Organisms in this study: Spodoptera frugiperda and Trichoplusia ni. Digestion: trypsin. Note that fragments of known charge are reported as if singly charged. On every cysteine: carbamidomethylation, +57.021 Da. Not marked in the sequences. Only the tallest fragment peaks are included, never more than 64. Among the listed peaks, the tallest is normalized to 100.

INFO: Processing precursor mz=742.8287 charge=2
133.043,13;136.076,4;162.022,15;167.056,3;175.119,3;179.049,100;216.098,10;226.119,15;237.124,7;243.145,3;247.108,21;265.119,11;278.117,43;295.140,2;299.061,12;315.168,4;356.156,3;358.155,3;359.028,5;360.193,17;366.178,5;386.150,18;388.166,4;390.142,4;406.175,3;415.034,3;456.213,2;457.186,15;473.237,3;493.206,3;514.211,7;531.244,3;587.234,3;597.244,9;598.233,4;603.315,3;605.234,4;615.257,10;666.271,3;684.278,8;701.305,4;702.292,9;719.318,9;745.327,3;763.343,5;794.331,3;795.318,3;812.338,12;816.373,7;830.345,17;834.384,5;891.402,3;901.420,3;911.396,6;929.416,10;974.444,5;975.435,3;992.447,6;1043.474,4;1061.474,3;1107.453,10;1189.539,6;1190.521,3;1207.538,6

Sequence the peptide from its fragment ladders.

Precursor record: m/z 742.8287 | charge 2+ | neutral mass 1483.643 Da.

y ions read from the C-terminal end; the starting point is water plus a proton (19.018):
y1 179.049: +160.031 = C(+57.02)
y2 278.117: +99.068 = V
y3 406.175: +128.058 = Q
y4 493.206: +87.031 = S
y(n) 1107.453: +614.247 = a gap (residues unknown)
From: last y ion; to: whole peptide (MH+); difference: 377.20 = a gap (residues unknown)

b fragments, read from the N-terminus, starting with one proton (1.007):
b2 265.119: +264.112 = possibly T + Y
b(n) 603.315: +338.196 = a gap (residues unknown)
b(n) 763.343: +160.028 = C(+57.02)
b(n) 834.384: +71.041 = A
b(n) 891.402: +57.018 = G
b(n) 992.447: +101.045 = T
b(n) 1207.538: +215.091 = possibly N + T, or Q + S
MH+ minus water minus the last b ion: 259.10 = possibly C(+57.02) + V, or M + Q

Given the precursor mass, the b ion at 265.119 and the y ion at 1107.453 break bonds that are 113.09 apart: L/I
Given the precursor mass, the b ion at 603.315 and the y ion at 1107.453 break bonds that are 225.11 apart: possibly P + Q

That gives <gap 264.112>L<gap 225.11>CAGTSQVC; these steps do not settle the rest. Mass does not tell L from I, so L stands for either.

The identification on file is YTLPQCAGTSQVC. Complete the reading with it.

- YT: calculated 264.111, observed 264.112
- PQ: calculated 225.111, observed 225.11
Peptide mass: 1483.644 Da (calculated).

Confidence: very strong, 99%
Peak labels: 133.043 (immonium C(cam)) | 136.076 (immonium Y) | 179.049 (y1) | 216.098 (internal SQ) | 226.119 (internal PQ) | 237.124 (a2) | 247.108 (b2-H2O) | 265.119 (b2) | 278.117 (y2) | 315.168 (internal SQV) | 360.193 (b3-H2O) | 386.150 (internal PQC) | 388.166 (y3-H2O) | 390.142 (internal CAGT) | 406.175 (y3) | 457.186 (internal PQCA) | 493.206 (y4) | 514.211 (internal PQCAG) | 603.315 (b5) | 615.257 (internal PQCAGT) | 745.327 (b6-H2O) | 763.343 (b6) | 816.373 (b7-H2O) | 834.384 (b7) | 891.402 (b8) | 974.444 (b9-H2O) | 975.435 (b9-NH3) | 992.447 (b9) | 1061.474 (b10-H2O) | 1107.453 (y10) | 1189.539 (b11-H2O) | 1190.521 (b11-NH3) | 1207.538 (b11)